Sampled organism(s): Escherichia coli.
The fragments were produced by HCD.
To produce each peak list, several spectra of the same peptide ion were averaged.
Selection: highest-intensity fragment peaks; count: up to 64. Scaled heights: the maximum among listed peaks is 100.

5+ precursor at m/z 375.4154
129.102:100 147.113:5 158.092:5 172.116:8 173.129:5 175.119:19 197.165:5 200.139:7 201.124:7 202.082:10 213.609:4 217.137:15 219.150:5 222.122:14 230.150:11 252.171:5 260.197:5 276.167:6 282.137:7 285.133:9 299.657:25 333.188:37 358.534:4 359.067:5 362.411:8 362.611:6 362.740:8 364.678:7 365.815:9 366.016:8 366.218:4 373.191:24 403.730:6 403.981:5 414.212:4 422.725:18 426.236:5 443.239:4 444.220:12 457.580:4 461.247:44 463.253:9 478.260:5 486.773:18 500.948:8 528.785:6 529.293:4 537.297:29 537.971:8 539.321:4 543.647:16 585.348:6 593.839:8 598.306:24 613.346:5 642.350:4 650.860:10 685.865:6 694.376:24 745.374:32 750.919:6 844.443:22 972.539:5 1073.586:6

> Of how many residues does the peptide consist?
16 residues long.

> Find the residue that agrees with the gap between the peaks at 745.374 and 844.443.
The match is valine (V): gap 99.069, residue mass 99.068.

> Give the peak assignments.
175.119 y1 +R | 276.167 y2 +T | 333.188 y3 +G | 461.247 y4 +Q | 598.306 y5 +H | 299.657 y5(2+) | 745.374 y6 +F | 373.191 y6(2+) | 844.443 y7 +V | 422.725 y7(2+) | 972.539 y8 +K | 486.773 y8(2+) | 1073.586 y9 +T | 537.297 y9(2+) | 358.534 y9(3+) | 593.839 y10(2+) +I | 650.860 y11(2+) +N | 694.376 y12(2+) +S | 463.253 y12(3+) | 750.919 y13(2+) +L | 500.948 y13(3+) | 543.647 y14(3+) +K | 158.092 y1-NH3 | 443.239 y4-H2O | 444.220 y4-NH3 | 222.122 y4-H2O(2+) | 364.678 y6-NH3(2+) | 414.212 y7-NH3(2+) | 478.260 y8-NH3(2+) | 528.785 y9-NH3(2+) | 642.350 y11-NH3(2+) | 685.865 y12-NH3(2+) | 217.137 a2 | 173.129 int(LS-CO) | 201.124 int(LS) | 202.082 int(SN) | 230.150 int(TK) | 285.133 int(FH) | 529.293 y9-NH3(2+)+i

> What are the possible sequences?
MIKLSNITKVFHQGTR
Assignment confidence: 99%
Other possibilities: none